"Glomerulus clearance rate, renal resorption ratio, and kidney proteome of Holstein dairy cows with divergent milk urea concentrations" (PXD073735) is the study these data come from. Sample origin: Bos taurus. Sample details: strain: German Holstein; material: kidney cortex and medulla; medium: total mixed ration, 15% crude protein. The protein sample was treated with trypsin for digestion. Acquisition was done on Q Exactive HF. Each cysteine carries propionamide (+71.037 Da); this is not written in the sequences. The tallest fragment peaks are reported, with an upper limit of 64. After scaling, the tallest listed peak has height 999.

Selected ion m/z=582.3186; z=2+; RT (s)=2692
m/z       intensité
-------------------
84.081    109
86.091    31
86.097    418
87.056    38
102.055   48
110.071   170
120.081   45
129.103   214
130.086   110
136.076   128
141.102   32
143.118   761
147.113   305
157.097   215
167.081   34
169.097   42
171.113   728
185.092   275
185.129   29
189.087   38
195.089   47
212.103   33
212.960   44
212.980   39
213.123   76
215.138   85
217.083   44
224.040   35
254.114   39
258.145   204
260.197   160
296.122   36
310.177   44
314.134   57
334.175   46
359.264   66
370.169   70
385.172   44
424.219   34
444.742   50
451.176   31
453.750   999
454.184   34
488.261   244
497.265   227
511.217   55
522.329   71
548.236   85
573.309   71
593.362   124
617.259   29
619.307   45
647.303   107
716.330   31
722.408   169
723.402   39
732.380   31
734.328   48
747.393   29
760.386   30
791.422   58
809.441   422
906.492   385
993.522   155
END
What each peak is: {"imm. K-NH3": 84.081, "imm. L/I": 86.097, "imm. E": 102.055, "y1-H2O": 129.103, "y1-NH3": 130.086, "imm. Y": 136.076, "a2": 143.118, "y1": 147.113, "internal SP-CO": 157.097, "internal SP-H2O": 167.081, "b2": 171.113, "internal SP": 185.092, "internal SE-CO": 189.087, "internal SE": 217.083, "b3": 258.145, "y2": 260.197, "internal PSE-H2O": 296.122, "internal PSE": 314.134, "internal AYV": 334.175, "y3": 359.264, "internal PSEA": 385.172, "b5-H2O": 424.219, "y8-H2O++": 444.742, "y8++": 453.750, "y9-H2O++": 488.261, "y9++": 497.265, "y4": 522.329, "internal PSEAY": 548.236, "p-H2O++": 573.309, "y5": 593.362, "internal PSEAYV": 647.303, "y6": 722.408, "y7-H2O": 791.422, "y7": 809.441, "y8": 906.492, "y9": 993.522}
Possible identities:
- GLSPSEAYVLK (99%)
PTMs: none
Chemical formula: C53H86N12O17
Calculated monoisotopic mass: 1162.6234 Da
Explained intensity: 85%
Cleavages seen: 9 of 10
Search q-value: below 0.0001
From protein: CD58 molecule (CD58, A0AAA9S547)
Location: 250-260
Observed mass: 1162.623 Da
Stretches of unproven order: G1-L2